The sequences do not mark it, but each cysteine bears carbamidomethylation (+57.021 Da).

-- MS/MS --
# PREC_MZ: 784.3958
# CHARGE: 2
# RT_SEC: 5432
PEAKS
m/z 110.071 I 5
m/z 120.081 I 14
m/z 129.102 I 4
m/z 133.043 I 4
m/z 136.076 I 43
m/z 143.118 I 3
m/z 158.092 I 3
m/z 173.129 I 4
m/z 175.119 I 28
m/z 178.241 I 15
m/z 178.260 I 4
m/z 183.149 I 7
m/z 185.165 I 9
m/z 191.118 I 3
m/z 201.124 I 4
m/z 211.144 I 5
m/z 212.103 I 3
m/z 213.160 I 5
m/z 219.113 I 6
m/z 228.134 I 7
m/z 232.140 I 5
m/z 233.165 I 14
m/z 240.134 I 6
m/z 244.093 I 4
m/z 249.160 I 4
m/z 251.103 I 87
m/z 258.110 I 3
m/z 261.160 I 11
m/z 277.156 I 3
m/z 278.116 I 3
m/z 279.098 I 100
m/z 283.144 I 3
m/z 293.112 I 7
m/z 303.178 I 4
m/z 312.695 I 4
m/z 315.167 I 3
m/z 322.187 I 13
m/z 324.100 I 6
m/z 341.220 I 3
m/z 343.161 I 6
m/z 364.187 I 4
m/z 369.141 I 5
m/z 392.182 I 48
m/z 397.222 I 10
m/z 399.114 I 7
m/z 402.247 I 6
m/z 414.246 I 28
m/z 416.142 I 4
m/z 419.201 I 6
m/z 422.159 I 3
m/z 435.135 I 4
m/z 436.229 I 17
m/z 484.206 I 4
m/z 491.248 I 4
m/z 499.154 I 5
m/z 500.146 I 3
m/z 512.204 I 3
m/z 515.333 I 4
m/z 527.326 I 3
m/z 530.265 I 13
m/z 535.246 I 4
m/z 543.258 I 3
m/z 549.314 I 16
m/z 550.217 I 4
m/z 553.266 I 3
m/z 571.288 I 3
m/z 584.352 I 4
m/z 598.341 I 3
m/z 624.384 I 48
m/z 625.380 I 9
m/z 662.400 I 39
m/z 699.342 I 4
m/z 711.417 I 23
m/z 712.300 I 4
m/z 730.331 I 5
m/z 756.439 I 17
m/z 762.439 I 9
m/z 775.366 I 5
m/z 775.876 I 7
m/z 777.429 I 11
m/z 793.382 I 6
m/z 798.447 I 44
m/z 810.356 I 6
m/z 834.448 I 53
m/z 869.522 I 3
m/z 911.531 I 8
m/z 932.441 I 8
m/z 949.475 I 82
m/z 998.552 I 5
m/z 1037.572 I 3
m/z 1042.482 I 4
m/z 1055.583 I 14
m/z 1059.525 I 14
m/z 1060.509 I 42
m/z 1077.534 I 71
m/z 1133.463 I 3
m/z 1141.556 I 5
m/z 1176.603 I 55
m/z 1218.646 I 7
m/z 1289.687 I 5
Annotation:
mz,ion
175.119,y1
322.187,y2
436.229,y3
549.314,y4
662.400,y5
777.429,y6
834.448,y7
949.475,y8
1077.534,y9
1176.603,y10
1289.687,y11
279.098,b2
392.182,b3
491.248,b4
158.092,y1-NH3
419.201,y3-NH3
932.441,y8-NH3
1059.525,y9-H2O
1060.509,y9-NH3
530.265,y9-H2O++
251.103,a2
364.187,a3
775.876,precursor-NH3++
185.165,int IV-CO
213.160,int IV
228.134,int VQ
244.093,int QD
249.160,int YI-CO
277.156,int YI
341.220,int IVQ
343.161,int VQD
416.142,int QDGD
120.081,imm(F)
136.076,imm(Y)
First choice: DYIVQDGDIINFR
Chance of being right: 0.99
Formula: C70H106N18O23; Explained intensity: 63%; Cleavages seen: 11 of 12; Precursor neutral mass: 1566.777 Da; Order taken from the database: D1-Y2

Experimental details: organism=Moorella thermoacetica ATCC 39073. The sample: strain: ATCC 39073. Proteins were digested with trypsin. Spectra were recorded on Orbitrap Fusion Lumos using HCD fragmentation.